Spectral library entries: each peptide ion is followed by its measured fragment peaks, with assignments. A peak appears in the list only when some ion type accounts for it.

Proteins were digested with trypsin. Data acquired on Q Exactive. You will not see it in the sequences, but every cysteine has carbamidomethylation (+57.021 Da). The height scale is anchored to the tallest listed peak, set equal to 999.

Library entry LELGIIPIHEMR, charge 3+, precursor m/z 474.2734
mz=102.056 int=109 = imm E
mz=104.054 int=65 = imm M
mz=110.072 int=233 = imm H
mz=158.093 int=24 = y1-17
mz=175.119 int=108 = y1
mz=183.149 int=102 = int(IP-28)
mz=209.103 int=26 = y3-18^2+
mz=211.145 int=36 = int(IP)
mz=215.140 int=432 = a2
mz=225.125 int=43 = b2-18
mz=243.134 int=182 = b2
mz=249.098 int=36 = int(HE-18)
mz=251.151 int=31 = int(IH)
mz=267.110 int=84 = int(HE)
mz=284.198 int=70 = int(LGI)
mz=306.160 int=115 = y2
mz=348.203 int=34 = int(PIH)
mz=435.205 int=61 = y3
mz=555.240 int=48 = y4-17
mz=572.264 int=315 = y4
mz=685.350 int=79 = y5
mz=765.369 int=55 = y6-17
mz=782.399 int=999 = y6
mz=895.479 int=70 = y7
mz=1065.582 int=44 = y9
Estimated probability: 99%

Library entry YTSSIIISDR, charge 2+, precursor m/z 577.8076
mz=136.076 int=999 = imm Y
mz=158.093 int=92 = y1-17
mz=175.119 int=526 = y1
mz=237.123 int=420 = a2
mz=247.109 int=97 = b2-18
mz=360.150 int=106 = y3-17
mz=377.176 int=71 = y3
mz=490.260 int=363 = y4
mz=603.344 int=518 = y5
mz=803.455 int=115 = y7
mz=890.495 int=759 = y8
Estimated probability: 99%

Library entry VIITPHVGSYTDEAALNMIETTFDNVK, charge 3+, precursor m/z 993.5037
mz=102.054 int=129 = imm E
mz=110.072 int=74 = imm H
mz=120.081 int=132 = imm F
mz=129.103 int=72 = y1-18
mz=130.087 int=127 = y1-17
mz=147.113 int=164 = y1
mz=185.165 int=999 = a2
mz=213.160 int=857 = b2
mz=215.140 int=171 = int(IT)
mz=218.097 int=84 = int(NM-28)
mz=228.135 int=211 = int(LN)
mz=230.077 int=85 = int(DN)
mz=235.120 int=268 = int(PH)
mz=245.077 int=80 = int(DE)
mz=246.092 int=118 = int(NM)
mz=246.182 int=76 = y2
mz=299.172 int=94 = int(ALN)
mz=316.113 int=73 = int(DEA)
mz=326.245 int=162 = b3
mz=343.199 int=71 = y3-17
mz=359.177 int=151 = int(LNM)
mz=360.225 int=260 = y3
mz=377.145 int=99 = int(FDN)
mz=427.291 int=81 = b4
mz=475.252 int=255 = y4
mz=622.319 int=338 = y5
mz=661.401 int=81 = b6
mz=706.858 int=82 = b13^2+
mz=723.369 int=268 = y6
mz=760.471 int=89 = b7
mz=824.417 int=444 = y7
mz=935.441 int=184 = y8-18
mz=953.460 int=615 = y8
mz=1066.546 int=575 = y9
mz=1197.588 int=222 = y10
mz=1283.666 int=229 = b12
mz=1311.624 int=311 = y11
mz=1412.703 int=80 = b13
mz=1483.746 int=85 = b14
mz=1554.775 int=233 = b15
Estimated probability: 99%

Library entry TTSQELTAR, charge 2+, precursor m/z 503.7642
mz=101.070 int=94 = imm Q
mz=102.056 int=111 = imm E
mz=112.087 int=72 = imm R-17
mz=145.097 int=37 = int(TA-28)
mz=158.092 int=70 = y1-17
mz=173.092 int=38 = int(TA)
mz=175.108 int=340 = a2
mz=175.120 int=325 = y1
mz=185.093 int=212 = b2-18
mz=197.128 int=102 = int(LT-18)
mz=203.103 int=173 = b2
mz=215.140 int=166 = int(LT)
mz=216.099 int=165 = int(SQ)
mz=229.130 int=68 = y2-17
mz=243.135 int=31 = int(EL)
mz=246.156 int=107 = y2
mz=258.109 int=36 = int(QE)
mz=272.123 int=36 = b3-18
mz=330.178 int=68 = y3-17
mz=345.141 int=108 = int(SQE)
mz=347.204 int=223 = y3
mz=460.289 int=398 = y4
mz=589.332 int=538 = y5
mz=699.377 int=96 = y6-18
mz=700.364 int=202 = y6-17
mz=717.390 int=274 = y6
mz=787.399 int=32 = y7-17
mz=804.419 int=999 = y7
Estimated probability: 99%